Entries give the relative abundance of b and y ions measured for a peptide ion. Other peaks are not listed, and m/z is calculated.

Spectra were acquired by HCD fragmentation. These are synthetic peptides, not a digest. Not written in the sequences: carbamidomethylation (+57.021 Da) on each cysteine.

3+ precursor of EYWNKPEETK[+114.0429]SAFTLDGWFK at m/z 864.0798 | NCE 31
147.113 (18) <y1>,
293.113 (30) <b2>,
294.181 (41) <y2>,
479.193 (12) <b3>,
480.261 (8) <y3>,
507.258 (6) <y8^2>,
537.282 (53) <y4>,
586.293 (7) <y10^2>,
593.235 (9) <b4>,
652.309 (40) <y5>,
707.362 (18) <y11^2>,
721.330 (6) <b5>,
757.886 (14) <y12^2>,
765.393 (35) <y6>,
789.365 (6) <b12^2>,
866.441 (83) <y7>,
935.455 (51) <y15^2>,
947.426 (12) <b7>,
999.502 (27) <y16^2>,
1013.509 (100) <y8>,
1056.523 (25) <y17^2>,
1076.468 (8) <b8>,
1084.546 (65) <y9>,
1149.563 (37) <y18^2>,
1171.578 (100) <y10>,
1177.516 (19) <b9>

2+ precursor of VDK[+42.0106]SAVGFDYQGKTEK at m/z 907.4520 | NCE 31
377.203 (12) <y3>,
385.208 (30) <b3>,
472.240 (5) <b4>,
543.277 (22) <b5>,
562.320 (20) <y5>,
636.317 (5) <y11^2>,
690.378 (5) <y6>,
800.404 (18) <y14^2>,
853.441 (16) <y7>,
857.918 (6) <y15^2>,
968.468 (14) <y8>,
1115.537 (14) <y9>,
1172.558 (100) <y10>,
1271.627 (39) <y11>,
1342.664 (19) <y12>,
1429.696 (28) <y13>

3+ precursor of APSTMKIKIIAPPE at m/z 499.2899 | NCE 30
148.060 (13) <y1>,
169.097 (27) <b2>,
245.113 (100) <y2>,
256.129 (6) <b3>,
342.166 (70) <y3>,
357.177 (5) <b4>,
413.203 (5) <y4>,
429.249 (2) <b8^2>,
485.791 (9) <b9^2>,
488.217 (3) <b5>,
542.333 (52) <b10^2>,
570.346 (13) <y10^2>,
577.852 (75) <b11^2>,
616.312 (4) <b6>,
626.378 (17) <b12^2>,
664.386 (5) <y12^2>,
712.913 (2) <y13^2>,
729.396 (3) <b7>,
857.491 (3) <b8>,
970.575 (2) <b9>,
1083.659 (9) <b10>

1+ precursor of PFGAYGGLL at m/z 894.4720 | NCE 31
245.128 (25) <b2>,
245.186 (5) <y2>,
302.150 (83) <b3>,
359.229 (4) <y4>,
373.187 (100) <b4>,
522.292 (11) <y5>,
536.250 (31) <b5>,
593.272 (11) <b6>,
650.293 (22) <b7>,
763.377 (28) <b8>,
797.419 (5) <y8>

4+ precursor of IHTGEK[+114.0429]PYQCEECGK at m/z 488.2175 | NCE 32
147.113 (45) <y1>,
204.134 (82) <y2>,
251.150 (100) <b2>,
352.198 (26) <b3>,
364.165 (90) <y3>,
390.704 (37) <b6^2>,
391.644 (16) <y6^2>,
409.219 (9) <b4>,
439.230 (26) <b7^2>,
493.208 (78) <y4>,
520.762 (45) <b8^2>,
538.262 (34) <b5>,
584.791 (15) <b9^2>,
585.731 (43) <y9^2>,
622.250 (75) <y5>,
780.400 (30) <b6>,
782.281 (76) <y6>,
910.339 (19) <y7>,
1073.403 (9) <y8>